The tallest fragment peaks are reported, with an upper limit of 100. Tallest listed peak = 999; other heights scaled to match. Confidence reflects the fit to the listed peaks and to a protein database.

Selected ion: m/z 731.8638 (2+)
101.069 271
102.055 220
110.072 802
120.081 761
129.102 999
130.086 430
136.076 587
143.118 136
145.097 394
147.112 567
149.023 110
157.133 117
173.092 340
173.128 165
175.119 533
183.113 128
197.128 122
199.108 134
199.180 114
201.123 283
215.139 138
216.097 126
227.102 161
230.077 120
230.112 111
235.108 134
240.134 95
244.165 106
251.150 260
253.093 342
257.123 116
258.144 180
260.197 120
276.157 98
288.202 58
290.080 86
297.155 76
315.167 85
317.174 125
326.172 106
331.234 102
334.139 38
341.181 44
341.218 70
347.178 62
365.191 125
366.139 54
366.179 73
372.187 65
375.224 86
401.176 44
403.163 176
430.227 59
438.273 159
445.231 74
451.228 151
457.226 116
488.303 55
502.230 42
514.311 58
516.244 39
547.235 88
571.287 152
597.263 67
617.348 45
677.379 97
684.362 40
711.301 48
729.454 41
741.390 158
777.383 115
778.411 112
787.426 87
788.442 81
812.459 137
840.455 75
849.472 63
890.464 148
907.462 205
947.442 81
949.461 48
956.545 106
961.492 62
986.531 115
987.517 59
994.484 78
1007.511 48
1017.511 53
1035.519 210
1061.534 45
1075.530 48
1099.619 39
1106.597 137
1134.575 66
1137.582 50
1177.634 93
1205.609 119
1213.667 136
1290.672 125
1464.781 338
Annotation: 102.055 is immonium E; 129.102 is y1-H2O; 130.086 is y1-NH3; 145.097 is a2; 147.112 is y1; 173.092 is b2; 230.112 is b3; 258.144 is y2-H2O; 276.157 is y2; 375.224 is y3; 488.303 is y4; 502.230 is b6; 617.348 is y5; 777.383 is y6; 890.464 is y7; 961.492 is y8; 1075.530 is y9
Assignment: TAGSANALC(cam)ELVEK 0.99
Mods: carbamidomethylation on C9
Chemical formula: C60H103N17O23S
Theoretical neutral mass: 1461.7133 Da
Mass error: -0.2 ppm
Share of listed intensity explained: 26%
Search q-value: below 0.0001
Protein match: COP9 signalosome complex subunit 3 (A0A5K4FDN4)
Order taken from the database: T1-A2, S4-A5

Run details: The sample was sourced from Schistosoma mansoni. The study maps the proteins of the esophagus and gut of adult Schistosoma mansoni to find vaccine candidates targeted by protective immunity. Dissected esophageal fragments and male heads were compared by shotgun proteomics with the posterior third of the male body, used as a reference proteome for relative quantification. Conditions of this sample: material: male head; time: adult, 45 days after mouse infection; sex: male. The digest was prepared with trypsin.